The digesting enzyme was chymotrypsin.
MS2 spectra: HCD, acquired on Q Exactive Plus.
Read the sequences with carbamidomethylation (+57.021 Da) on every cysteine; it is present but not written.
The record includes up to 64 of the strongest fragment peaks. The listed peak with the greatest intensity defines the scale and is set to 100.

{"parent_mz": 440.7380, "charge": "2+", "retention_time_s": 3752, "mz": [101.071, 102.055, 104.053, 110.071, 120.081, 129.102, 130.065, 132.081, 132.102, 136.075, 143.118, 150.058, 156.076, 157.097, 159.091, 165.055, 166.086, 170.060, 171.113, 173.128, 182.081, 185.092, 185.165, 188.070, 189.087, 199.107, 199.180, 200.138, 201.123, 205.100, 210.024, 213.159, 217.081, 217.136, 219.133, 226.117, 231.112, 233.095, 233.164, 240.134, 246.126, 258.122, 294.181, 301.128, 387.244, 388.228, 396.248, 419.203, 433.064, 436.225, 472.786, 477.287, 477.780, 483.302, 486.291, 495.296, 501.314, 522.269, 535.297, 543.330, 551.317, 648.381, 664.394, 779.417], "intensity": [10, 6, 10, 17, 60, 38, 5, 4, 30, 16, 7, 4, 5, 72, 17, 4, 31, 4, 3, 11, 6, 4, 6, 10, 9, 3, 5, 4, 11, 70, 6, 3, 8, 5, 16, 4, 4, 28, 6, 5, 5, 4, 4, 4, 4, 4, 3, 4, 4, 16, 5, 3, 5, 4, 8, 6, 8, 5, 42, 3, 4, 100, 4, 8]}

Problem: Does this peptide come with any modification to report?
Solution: No.

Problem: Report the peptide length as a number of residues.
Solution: It has 7 residues.

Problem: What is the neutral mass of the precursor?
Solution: 879.461 Da, the result of (m/z minus 1.00728) times 2.

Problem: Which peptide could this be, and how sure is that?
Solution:
- TMLVNRF (0.99)

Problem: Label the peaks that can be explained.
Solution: y1 +F 166.086 | y3 +NR 436.225 | y4 +V 535.297 | y5 +L 648.381 | y6 +M 779.417 | b2 +TM 233.095 | y3-NH3 419.203 | a2 205.100 | internal LV-CO 185.165 | internal LV 213.159 | internal LVNR 483.302 | immonium M 104.053 | immonium F 120.081

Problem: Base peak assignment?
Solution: At m/z 648.381 the ion is y5, which denotes the last 5 residues (LVNRF), charge 1+.

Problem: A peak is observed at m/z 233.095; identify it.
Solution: The ion observed at m/z 233.095 is b2. It represents the first 2 residues (TM), charge 1+.

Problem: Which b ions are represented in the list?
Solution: b2.